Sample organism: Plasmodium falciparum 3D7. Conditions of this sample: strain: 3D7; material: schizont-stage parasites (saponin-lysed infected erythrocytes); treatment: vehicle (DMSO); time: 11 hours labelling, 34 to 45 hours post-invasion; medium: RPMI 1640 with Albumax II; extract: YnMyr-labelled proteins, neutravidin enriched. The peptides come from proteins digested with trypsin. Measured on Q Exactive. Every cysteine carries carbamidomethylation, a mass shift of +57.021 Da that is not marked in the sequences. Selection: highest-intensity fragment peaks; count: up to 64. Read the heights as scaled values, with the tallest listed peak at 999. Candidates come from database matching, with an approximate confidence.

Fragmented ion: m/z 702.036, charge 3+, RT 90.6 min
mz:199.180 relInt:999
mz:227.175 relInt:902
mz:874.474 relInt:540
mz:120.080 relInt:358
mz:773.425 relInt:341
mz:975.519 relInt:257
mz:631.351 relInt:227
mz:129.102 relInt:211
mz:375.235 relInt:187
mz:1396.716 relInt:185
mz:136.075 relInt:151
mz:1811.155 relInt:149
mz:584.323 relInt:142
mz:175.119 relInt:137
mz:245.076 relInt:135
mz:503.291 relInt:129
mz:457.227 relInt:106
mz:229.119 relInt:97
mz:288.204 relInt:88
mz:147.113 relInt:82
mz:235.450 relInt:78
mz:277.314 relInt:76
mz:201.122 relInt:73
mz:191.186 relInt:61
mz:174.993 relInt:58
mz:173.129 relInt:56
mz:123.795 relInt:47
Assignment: IIILDEVDSMTTAAQQSLR (almost certain)
PTMs: none; Chemical formula: C89H154N24O32S; Monoisotopic mass: 2103.0882 Da; Explained intensity: 73%; Bond coverage: 9 of 18; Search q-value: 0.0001; Organism: Plasmodium falciparum; Measured neutral mass: 2103.086 Da
Ions assigned: 173.129: internal SL-CO, 175.119: y1, 199.180: a2, 201.122: internal SL, 227.175: b2, 229.119: internal LD, 245.076: internal DE, 288.204: y2, 375.235: y3, 457.227: internal LDEV, 503.291: y4, 631.351: y5, 773.425: y7, 874.474: y8, 975.519: y9